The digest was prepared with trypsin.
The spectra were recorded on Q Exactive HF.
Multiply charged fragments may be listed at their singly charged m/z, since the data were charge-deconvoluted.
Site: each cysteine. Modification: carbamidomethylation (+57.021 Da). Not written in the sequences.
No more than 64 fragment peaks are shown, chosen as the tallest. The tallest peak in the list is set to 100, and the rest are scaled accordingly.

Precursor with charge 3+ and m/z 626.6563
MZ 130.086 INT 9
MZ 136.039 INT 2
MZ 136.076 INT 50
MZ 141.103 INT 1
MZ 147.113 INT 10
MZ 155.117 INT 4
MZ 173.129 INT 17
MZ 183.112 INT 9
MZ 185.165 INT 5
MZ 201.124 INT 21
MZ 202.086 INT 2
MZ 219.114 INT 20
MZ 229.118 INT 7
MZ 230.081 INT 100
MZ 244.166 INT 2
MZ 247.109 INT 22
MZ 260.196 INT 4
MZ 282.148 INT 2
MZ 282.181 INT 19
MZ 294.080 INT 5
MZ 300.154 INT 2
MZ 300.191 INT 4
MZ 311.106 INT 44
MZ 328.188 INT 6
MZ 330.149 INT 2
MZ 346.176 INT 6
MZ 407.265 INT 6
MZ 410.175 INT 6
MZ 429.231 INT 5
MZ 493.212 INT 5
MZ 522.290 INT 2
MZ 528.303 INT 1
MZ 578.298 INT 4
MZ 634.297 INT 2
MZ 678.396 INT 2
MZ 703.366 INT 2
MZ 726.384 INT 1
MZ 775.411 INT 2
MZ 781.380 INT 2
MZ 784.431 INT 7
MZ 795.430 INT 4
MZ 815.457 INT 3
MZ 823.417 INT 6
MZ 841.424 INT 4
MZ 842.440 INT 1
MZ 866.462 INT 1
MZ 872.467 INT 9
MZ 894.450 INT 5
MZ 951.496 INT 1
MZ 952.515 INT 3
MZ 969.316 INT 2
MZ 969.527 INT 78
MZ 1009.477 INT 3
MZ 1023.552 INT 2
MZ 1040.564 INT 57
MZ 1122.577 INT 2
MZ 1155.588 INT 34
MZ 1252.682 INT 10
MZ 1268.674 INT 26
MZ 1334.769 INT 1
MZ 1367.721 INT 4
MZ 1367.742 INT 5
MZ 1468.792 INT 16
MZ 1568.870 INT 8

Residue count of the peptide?
16 amino acid residues.

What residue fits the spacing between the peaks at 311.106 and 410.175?
The residue matching the gap of 99.069 is valine (V), residue mass 99.068.

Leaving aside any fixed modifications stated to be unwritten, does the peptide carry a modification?
Yes, this peptide carries oxidation on M2.

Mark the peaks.
147.11 [y1 +K] | 260.20 [y2 +I] | 407.27 [y3 +F] | 522.29 [y4 +D] | 678.40 [y5 +R] | 815.46 [y6 +H] | 872.47 [y7 +G] | 969.53 [y8 +P] | 1040.56 [y9 +A] | 1155.59 [y10 +D] | 578.30 [y10^2] | 1268.67 [y11 +I] | 1367.74 [y12 +V] | 1468.79 [y13 +T] | 784.43 [y14^2 +V] | 311.11 [b2 +YM[Oxidation]] | 410.18 [b3 +V] | 130.09 [y1-NH3] | 726.38 [y13-NH3^2] | 247.11 [b2-CH4SO] | 346.18 [b3-CH4SO] | 493.21 [b4-H2O] | 173.13 [int(VT-CO)] | 183.11 [int(VT-H2O)] | 201.12 [int(VT)] | 229.12 [int(ID)] | 282.18 [int(VTV-H2O)] | 300.15 [int(IDA)] | 300.19 [int(VTV)] | 328.19 [int(VID)] | 136.08 [imm. Y]

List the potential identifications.
YM[Oxidation]VTVIDAPGHRDFIK 99%

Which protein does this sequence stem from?
Elongation factor 1-alpha (BJF96_g9814, A0AA44WCG4), residues 99 to 114 (shared; other genes: 1).

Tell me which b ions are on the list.
b2 and b3.

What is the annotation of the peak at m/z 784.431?
m/z 784.431 = y14^2; the last 14 residues (VTVIDAPGHRDFIK), charge 2+.